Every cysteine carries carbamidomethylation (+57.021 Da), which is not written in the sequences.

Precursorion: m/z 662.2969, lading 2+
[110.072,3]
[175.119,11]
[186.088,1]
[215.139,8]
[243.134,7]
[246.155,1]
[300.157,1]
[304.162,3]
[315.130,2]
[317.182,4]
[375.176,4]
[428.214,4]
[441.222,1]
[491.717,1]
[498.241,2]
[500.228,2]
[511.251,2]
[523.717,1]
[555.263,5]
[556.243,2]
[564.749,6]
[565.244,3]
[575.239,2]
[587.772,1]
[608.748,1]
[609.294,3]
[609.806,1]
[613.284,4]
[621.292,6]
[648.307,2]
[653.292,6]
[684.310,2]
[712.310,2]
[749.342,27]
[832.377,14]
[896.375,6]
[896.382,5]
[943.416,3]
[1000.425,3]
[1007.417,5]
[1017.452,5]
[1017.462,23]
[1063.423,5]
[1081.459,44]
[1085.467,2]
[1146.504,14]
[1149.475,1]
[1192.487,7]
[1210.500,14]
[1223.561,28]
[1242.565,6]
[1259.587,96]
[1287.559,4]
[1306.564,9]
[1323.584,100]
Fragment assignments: y1 +R at 175.119 | y2 +E at 304.162 | y3 +H at 441.222 | y4 +G at 498.241 | y5 +G at 555.263 | y7 +HG at 749.342 | y7^2 at 375.176 | y8 +M(+15.99) at 896.382 | y10 +GQ at 1081.459 | y11 +E at 1210.500 | b2 +IE at 243.134 | b3 +G at 300.157 | b4 +Q at 428.214 | b6 +M(+15.99)H at 712.310 | b11 at 1149.475 | y8-64 at 832.377 | y9-17 at 1007.417 | y10-64 at 1017.462 | y11-64 at 1146.504 | y11-18 at 1192.487 | b5-64 at 511.251 | b6-64 at 648.307 | a2 at 215.139 | a6 at 684.310 | p-18^2 at 653.292 | p at 1323.584 | int EGQ at 315.130 | imm H at 110.072
Peptide call: IEGQM(+15.99)HGGGHER
Confidence: 99%
Alternative assignments: none
PTMs: oxidation on M5
Molecular formula: C52H82N20O19S
Monoisotopic mass: 1322.5786 Da
Precursor error: +0.5 ppm
Intensity explained: 61%
Bonds covered: 11 of 11
From protein: Cysteine desulfurase IscS (iscS, Q9HXI8)
Species: Pseudomonas aeruginosa
Neutral mass: 1322.579 Da
Order taken from the database: none

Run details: The origin of the sample is Pseudomonas aeruginosa BWHPSA046. Recorded for this sample: strain: PAO1; material: total cell lysate; extract: streptavidin enrichment of desthiobiotin-clicked proteins. Protease for the digest: trypsin. Acquisition instrument: Q Exactive Plus. Fragment peaks have been charge-reduced to 1+ wherever their charge could be determined.